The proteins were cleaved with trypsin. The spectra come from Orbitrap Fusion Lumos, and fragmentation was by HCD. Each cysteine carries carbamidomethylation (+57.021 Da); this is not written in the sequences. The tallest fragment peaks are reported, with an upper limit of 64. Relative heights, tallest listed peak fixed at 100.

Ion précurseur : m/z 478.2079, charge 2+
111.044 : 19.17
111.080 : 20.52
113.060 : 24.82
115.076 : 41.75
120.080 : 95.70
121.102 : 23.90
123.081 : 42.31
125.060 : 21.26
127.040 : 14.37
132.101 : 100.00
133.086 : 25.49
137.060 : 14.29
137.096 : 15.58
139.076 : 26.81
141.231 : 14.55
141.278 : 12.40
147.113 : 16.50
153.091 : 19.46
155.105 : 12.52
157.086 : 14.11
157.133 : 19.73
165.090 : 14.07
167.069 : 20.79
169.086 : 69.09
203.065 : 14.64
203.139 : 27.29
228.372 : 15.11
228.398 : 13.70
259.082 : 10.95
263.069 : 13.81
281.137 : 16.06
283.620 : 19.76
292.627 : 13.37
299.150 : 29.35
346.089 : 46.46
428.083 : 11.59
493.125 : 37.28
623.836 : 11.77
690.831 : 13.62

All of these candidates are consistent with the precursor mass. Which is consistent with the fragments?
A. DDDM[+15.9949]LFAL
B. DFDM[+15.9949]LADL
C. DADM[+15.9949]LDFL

Best fit: A
The matched b and y ions number 4 for A, 1 for B and 1 for C.

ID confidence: confident
Annotated peaks: [(132.101, "y1"), (203.139, "y2"), (346.089, "b3"), (493.125, "b4"), (203.065, "a2"), (120.080, "Imm-F")]